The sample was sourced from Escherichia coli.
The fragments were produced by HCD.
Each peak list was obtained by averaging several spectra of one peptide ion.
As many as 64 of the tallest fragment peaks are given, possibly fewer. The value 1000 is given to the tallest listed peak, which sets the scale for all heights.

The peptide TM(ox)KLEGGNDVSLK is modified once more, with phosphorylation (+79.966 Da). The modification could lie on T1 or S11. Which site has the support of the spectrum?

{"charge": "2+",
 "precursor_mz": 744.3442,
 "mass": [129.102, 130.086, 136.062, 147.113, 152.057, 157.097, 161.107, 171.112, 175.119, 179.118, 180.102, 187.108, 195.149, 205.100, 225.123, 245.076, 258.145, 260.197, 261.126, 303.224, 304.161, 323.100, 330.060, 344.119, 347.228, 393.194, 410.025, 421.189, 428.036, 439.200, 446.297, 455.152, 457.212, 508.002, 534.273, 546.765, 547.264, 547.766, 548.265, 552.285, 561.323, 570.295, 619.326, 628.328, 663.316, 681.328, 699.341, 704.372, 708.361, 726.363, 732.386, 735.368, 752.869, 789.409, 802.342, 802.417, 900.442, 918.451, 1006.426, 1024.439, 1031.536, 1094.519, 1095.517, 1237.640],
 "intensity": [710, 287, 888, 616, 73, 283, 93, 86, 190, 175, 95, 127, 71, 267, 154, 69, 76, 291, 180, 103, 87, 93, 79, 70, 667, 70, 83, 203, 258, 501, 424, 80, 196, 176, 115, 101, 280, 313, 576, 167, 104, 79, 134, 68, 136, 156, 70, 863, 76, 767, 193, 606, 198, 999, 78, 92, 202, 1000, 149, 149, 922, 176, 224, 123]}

The modified site is T1, giving T(ph)M(ox)KLEGGNDVSLK. Ion(s) y8 at 789.409, y9 at 918.451 and y10 at 1031.536: match for T1, no match for S11.

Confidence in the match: 0.99
Ion assignments:
129.102	y1-H2O
130.086	y1-NH3
147.113	y1
260.197	y2
344.119	internal GGND
347.228	y3
446.297	y4
561.323	y5
732.386	y7
789.409	y8
900.442	y9-H2O
918.451	y9
1031.536	y10